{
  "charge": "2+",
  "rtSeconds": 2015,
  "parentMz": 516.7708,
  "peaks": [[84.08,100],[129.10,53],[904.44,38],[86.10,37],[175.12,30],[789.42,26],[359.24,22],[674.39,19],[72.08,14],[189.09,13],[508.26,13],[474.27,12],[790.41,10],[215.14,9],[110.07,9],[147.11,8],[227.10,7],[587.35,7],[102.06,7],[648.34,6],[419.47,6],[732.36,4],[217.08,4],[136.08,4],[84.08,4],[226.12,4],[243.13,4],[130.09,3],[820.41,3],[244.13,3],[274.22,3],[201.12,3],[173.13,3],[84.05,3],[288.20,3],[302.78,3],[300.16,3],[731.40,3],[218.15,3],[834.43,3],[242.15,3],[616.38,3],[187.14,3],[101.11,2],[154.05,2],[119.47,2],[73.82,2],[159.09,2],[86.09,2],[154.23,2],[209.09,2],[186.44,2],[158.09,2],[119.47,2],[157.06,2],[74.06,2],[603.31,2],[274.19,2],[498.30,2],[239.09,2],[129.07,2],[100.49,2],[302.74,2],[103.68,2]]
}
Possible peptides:
1. KDDSIDAIR: almost certain
Mods: none; Molecular formula: C42H73N13O17; Calculated monoisotopic mass: 1031.5247 Da; Intensity explained: 55%; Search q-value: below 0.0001
Identified fragments: 84.08 immonium K-NH3, 86.10 immonium L/I, 101.11 a1+, 158.09 y1-NH3+, 173.13 internal-SI-CO, 175.12 y1+, 201.12 internal-SI, 226.12 b2-H2O+, 227.10 b2-NH3+, 244.13 b2+, 288.20 y2+, 300.16 internal-IDA, 359.24 y3+, 474.27 y4+, 508.26 parent-NH3++, 587.35 y5+, 674.39 y6+, 904.44 y8+

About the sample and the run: This one is from Drosophila melanogaster. Sample details: material: flight muscle. enzyme=trypsin. Acquisition details: instrument Q Exactive HF, fragmentation HCD.